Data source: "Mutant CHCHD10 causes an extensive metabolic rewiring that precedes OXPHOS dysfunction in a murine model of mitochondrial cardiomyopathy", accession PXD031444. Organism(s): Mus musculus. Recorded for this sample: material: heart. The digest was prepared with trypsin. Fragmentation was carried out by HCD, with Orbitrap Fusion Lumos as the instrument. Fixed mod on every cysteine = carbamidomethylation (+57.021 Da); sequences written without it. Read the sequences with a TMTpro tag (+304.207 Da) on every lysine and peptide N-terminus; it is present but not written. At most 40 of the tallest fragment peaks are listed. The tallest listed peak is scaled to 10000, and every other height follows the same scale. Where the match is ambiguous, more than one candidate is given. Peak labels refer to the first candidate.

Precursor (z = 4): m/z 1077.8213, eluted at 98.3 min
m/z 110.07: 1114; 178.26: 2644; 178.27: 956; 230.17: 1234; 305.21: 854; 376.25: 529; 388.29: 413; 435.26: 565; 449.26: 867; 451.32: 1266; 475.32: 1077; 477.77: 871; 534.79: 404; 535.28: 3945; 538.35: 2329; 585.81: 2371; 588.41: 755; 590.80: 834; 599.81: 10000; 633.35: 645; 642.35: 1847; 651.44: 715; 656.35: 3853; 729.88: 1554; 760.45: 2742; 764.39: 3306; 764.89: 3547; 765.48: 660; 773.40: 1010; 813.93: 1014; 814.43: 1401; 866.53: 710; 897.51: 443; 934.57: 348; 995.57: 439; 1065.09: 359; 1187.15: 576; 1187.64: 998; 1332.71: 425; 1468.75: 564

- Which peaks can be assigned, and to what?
  451.32 y1 +K; 538.35 y2 +S; 651.44 y3 +L; 765.48 y4 +N; 866.53 y5 +T; 995.57 y6 +E; 1468.75 y11; 1065.09 y14^2 +LKD; 1187.15 y16^2 +PF; 1332.71 y19^2 +FGS; 376.25 b1 +A; 475.32 b2 +V; 588.41 b3 +I; 760.45 b5 +GD; 897.51 b6 +H; 449.26 b6^2; 477.77 b7^2 +G; 535.28 b8^2 +D; 599.81 b9^2 +E; 656.35 b10^2 +I; 729.88 b11^2 +F; 773.40 b12^2 +S; 590.80 b9-H2O^2; 764.39 b12-H2O^2; 813.93 b13-H2O^2; 110.07 Imm-H; 305.21 intact tag; 764.89 b12-H2O^2+i; 814.43 b13-H2O^2+i; 1187.64 y16^2+i

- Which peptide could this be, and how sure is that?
  AVIGDHGDEIFSVFGSPFLKDGASEEETNLSK (confidence 99%)

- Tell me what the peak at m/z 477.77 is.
  At m/z 477.77 the ion is b7^2, which denotes the first 7 residues (AVIGDHG), charge 2+.

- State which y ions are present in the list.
  y1, y2, y3, y4, y5, y6, y11, y14, y16 and y19.

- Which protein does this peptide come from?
  Carboxylesterase 1D (Ces1d, Q8VCT4), residues 461 to 492.